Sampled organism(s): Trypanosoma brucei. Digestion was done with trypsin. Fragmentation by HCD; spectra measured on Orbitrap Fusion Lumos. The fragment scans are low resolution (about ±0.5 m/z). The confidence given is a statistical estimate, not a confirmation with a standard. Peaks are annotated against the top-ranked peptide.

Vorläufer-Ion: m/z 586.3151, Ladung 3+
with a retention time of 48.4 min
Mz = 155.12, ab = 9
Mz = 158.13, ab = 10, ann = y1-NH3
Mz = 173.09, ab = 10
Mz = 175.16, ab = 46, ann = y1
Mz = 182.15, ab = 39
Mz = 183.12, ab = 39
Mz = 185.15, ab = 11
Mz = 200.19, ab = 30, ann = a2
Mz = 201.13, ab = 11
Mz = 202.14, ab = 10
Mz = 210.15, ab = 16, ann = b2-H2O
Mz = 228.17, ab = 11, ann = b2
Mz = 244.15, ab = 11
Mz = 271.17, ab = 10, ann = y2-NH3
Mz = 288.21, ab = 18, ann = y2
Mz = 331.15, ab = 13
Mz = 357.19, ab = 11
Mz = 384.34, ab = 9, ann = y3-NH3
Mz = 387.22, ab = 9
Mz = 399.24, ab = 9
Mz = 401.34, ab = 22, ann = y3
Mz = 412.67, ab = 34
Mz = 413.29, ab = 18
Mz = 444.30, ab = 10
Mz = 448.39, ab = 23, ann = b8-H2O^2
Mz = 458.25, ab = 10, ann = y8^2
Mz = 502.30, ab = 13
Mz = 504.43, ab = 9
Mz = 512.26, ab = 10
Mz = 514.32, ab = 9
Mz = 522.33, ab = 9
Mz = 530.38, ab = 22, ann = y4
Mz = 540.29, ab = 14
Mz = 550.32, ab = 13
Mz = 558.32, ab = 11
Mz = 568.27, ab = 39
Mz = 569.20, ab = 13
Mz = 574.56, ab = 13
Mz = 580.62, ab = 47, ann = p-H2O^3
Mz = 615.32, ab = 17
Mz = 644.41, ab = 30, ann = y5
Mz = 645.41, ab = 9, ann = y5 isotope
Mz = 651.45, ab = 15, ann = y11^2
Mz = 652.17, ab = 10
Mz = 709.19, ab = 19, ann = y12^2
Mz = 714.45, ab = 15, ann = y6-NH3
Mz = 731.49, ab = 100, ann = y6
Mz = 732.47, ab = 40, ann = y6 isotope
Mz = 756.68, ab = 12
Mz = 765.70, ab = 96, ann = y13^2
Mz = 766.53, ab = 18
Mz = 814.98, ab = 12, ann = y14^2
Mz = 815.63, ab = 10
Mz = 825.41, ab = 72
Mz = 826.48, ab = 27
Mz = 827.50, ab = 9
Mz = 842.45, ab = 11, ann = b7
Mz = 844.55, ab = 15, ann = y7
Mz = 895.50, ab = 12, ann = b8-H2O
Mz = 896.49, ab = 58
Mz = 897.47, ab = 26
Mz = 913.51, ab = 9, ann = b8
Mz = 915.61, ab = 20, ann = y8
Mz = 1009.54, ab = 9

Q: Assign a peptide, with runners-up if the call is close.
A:
1) QVLDRDDAISNELLR, 99%

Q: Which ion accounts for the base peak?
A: The peak at m/z 731.49 belongs to y6, i.e. the last 6 residues (SNELLR), charge 1+.

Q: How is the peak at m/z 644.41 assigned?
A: m/z 644.41 is due to y5, that is, the last 5 residues (NELLR), charge 1+.

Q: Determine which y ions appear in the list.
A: y1, y2, y3, y4, y5, y6, y7, y8, y11, y12, y13 and y14.